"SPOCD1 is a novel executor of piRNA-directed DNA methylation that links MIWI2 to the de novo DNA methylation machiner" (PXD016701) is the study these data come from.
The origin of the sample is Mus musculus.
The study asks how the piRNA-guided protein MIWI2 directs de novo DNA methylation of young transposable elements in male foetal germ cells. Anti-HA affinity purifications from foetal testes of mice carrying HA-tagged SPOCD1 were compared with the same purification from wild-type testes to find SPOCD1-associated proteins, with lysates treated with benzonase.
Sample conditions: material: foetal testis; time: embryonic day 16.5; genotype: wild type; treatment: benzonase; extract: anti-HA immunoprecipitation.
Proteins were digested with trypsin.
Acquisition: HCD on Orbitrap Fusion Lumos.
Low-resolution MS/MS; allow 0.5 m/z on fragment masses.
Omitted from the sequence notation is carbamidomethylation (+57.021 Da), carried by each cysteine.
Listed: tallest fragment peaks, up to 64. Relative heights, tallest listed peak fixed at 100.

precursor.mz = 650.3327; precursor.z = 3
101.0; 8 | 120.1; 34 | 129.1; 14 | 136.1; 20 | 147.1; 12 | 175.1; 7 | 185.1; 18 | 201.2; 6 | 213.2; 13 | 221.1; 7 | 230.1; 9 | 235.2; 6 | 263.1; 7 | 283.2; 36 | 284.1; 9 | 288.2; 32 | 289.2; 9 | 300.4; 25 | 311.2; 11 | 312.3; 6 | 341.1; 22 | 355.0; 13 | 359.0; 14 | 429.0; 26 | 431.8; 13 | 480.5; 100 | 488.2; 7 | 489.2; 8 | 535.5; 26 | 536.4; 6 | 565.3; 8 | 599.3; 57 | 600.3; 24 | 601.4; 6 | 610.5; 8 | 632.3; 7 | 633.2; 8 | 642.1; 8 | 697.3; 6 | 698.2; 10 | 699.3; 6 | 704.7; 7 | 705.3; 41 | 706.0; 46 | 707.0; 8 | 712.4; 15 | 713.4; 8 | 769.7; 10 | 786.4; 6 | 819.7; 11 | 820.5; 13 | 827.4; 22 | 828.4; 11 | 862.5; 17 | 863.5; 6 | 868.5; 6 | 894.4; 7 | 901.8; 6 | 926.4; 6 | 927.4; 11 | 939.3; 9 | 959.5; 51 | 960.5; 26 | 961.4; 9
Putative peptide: FYTKPPQ(+0.98)CVDIPVDLR 90%
Mods: deamidation on Q7
Formula: C89H137N21O26S
Monoisotopic mass: 1947.9764 Da
Precursor mass error: -0.1 ppm
Share of listed intensity explained: 37%
Bonds covered: 10 of 15
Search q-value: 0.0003
Protein: Secreted frizzled-related protein 1 (Sfrp1, Q8C4U3)
Residues: 51-66
Protein's organism: Mus musculus
Assigned peaks:
101.0; 8 "none" | 120.1; 34 "F immonium" | 129.1; 14 "none" | 136.1; 20 "Y immonium" | 147.1; 12 "none" | 175.1; 7 "y1" | 185.1; 18 "none" | 201.2; 6 "none" | 213.2; 13 "none" | 221.1; 7 "none" | 230.1; 9 "none" | 235.2; 6 "none" | 263.1; 7 "none" | 283.2; 36 "a2" | 284.1; 9 "none" | 288.2; 32 "y2" | 289.2; 9 "none" | 300.4; 25 "y5++" | 311.2; 11 "b2" | 312.3; 6 "none" | 341.1; 22 "none" | 355.0; 13 "none" | 359.0; 14 "none" | 429.0; 26 "none" | 431.8; 13 "none" | 480.5; 100 "none" | 488.2; 7 "none" | 489.2; 8 "none" | 535.5; 26 "none" | 536.4; 6 "none" | 565.3; 8 "none" | 599.3; 57 "y5" | 600.3; 24 "y5 isotope" | 601.4; 6 "none" | 610.5; 8 "none" | 632.3; 7 "none" | 633.2; 8 "none" | 642.1; 8 "none" | 697.3; 6 "none" | 698.2; 10 "none" | 699.3; 6 "none" | 704.7; 7 "none" | 705.3; 41 "y12++" | 706.0; 46 "none" | 707.0; 8 "none" | 712.4; 15 "y6" | 713.4; 8 "y6 isotope" | 769.7; 10 "y13++" | 786.4; 6 "none" | 819.7; 11 "y14++" | 820.5; 13 "none" | 827.4; 22 "y7" | 828.4; 11 "y7 isotope" | 862.5; 17 "none" | 863.5; 6 "none" | 868.5; 6 "none" | 894.4; 7 "none" | 901.8; 6 "y15++" | 926.4; 6 "y8" | 927.4; 11 "none" | 939.3; 9 "none" | 959.5; 51 "none" | 960.5; 26 "none" | 961.4; 9 "none"